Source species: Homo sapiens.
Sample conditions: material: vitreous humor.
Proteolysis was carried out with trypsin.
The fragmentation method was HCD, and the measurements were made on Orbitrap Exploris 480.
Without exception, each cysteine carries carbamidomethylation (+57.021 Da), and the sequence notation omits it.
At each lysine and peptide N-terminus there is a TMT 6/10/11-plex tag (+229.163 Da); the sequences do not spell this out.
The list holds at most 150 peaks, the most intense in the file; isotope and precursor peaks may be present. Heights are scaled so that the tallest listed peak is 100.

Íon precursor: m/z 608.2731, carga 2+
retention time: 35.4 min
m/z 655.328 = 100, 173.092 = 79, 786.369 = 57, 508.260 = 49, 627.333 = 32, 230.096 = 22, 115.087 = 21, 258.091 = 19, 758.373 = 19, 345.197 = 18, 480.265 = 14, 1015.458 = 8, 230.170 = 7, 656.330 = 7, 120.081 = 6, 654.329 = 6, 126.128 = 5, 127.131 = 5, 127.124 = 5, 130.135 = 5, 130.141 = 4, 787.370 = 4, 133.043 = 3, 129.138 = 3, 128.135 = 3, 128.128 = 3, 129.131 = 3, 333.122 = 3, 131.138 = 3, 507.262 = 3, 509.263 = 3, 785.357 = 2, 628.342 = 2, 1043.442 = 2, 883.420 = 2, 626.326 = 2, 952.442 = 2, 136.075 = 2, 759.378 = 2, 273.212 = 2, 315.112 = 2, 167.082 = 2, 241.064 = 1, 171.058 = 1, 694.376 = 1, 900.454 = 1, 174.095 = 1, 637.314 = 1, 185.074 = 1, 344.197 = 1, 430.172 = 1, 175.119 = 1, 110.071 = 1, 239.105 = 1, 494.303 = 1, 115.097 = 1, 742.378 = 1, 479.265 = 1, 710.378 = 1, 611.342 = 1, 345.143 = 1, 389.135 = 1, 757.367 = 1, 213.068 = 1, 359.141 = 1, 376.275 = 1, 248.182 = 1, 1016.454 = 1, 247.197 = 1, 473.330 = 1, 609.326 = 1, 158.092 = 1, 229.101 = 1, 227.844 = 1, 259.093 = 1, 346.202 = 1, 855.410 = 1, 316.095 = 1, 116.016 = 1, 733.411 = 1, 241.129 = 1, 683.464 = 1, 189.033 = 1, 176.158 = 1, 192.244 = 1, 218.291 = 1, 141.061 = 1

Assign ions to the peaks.
655.328 [b3], 173.092 [y2], 786.369 [b4], 508.260 [b2], 627.333 [a3], 230.096 [internal PC-CO], 258.091 [internal PC], 758.373 [a4], 345.197 [b1], 480.265 [a2], 1015.458 [a6], 230.170 [tag ion], 656.330 [b3 M+1], 120.081 [imm(F)], 126.128 [reporter ion], 127.131 [reporter ion], 127.124 [reporter ion], 130.135 [reporter ion], 130.141 [reporter ion], 787.370 [b4 M+1], 133.043 [imm(C(cam))], 129.138 [reporter ion], 128.135 [reporter ion], 128.128 [reporter ion], 129.131 [reporter ion], 333.122 [y3], 131.138 [reporter ion], 509.263 [b2 M+1], 628.342 [a3 M+1], 1043.442 [b6], 883.420 [b5], 136.075 [imm(Y)], 759.378 [a4 M+1], 315.112 [y3-H2O], 174.095 [y2 M+1], 637.314 [b3-H2O], 430.172 [y4], 1016.454 [a6 M+1], 229.101 [internal MP], 259.093 [internal PC M+1], 346.202 [b1 M+1]

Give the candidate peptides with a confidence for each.
DYFMPCPG [very strong]